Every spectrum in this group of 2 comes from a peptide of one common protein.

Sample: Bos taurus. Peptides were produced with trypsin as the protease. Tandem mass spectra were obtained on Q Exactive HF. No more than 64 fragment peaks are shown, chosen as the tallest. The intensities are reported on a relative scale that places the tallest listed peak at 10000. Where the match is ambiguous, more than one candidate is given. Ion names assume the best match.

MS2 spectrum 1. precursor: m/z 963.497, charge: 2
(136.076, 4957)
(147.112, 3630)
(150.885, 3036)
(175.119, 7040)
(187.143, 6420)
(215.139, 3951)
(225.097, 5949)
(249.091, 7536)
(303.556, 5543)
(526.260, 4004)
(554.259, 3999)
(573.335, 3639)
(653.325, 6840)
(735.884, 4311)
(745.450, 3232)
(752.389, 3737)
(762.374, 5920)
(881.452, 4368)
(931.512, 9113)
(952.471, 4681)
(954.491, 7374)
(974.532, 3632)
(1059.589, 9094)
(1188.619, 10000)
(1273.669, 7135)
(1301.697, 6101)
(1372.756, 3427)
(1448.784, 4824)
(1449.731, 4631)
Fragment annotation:
ion	m/z
y1	147.11
b2	225.10
a5	526.26
b5	554.26
b6	653.33
b7	752.39
y6	762.37
b8	881.45
b9	952.47
precursor-H2O++	954.49
y8	974.53
y11	1273.67
y12	1372.76
Interpretation: HSTDLVVEAIVENLQMK (99%)

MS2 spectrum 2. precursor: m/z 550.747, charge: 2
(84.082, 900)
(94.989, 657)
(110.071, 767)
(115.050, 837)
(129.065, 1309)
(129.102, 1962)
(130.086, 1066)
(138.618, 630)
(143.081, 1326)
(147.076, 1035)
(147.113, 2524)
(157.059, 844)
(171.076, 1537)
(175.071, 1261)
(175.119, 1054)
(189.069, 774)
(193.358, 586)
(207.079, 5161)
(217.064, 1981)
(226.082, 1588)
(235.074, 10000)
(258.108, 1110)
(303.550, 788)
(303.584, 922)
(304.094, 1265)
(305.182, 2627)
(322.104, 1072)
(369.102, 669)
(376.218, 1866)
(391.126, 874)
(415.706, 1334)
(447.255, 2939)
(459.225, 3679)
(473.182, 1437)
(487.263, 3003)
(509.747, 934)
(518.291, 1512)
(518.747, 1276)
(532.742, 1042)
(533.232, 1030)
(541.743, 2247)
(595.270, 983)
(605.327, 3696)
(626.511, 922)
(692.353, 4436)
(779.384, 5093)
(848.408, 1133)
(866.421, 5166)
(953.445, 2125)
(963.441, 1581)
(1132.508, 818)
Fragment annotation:
ion	m/z
imm. K-NH3	84.08
y1-H2O	129.10
y1-NH3	130.09
int AA	143.08
int SS-CO	147.08
y1	147.11
int SS-H2O	157.06
b2-CH4SO	171.08
int SS	175.07
a2	207.08
b2-H2O	217.06
b2	235.07
b3-CH4SO	258.11
b3-H2O	304.09
y3	305.18
b3	322.10
y4	376.22
b4-H2O	391.13
y5	447.26
y6	518.29
precursor-CH4SO++	518.75
precursor-H2O++	541.74
y7	605.33
y8	692.35
y9	779.38
y10-H2O	848.41
y10	866.42
y11	953.45
Interpretation: M[Oxidation]SSSSSAAASAK (99%)

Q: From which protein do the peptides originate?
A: Hydroxyacyl-coenzyme A dehydrogenase, mitochondrial (HADH, F1N338).

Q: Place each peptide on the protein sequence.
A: MSSSSSAAASAK (12-23), HSTDLVVEAIVENLQMK (111-127).

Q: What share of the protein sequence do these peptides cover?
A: The coverage comes to 29 of 314 residues, or 9%.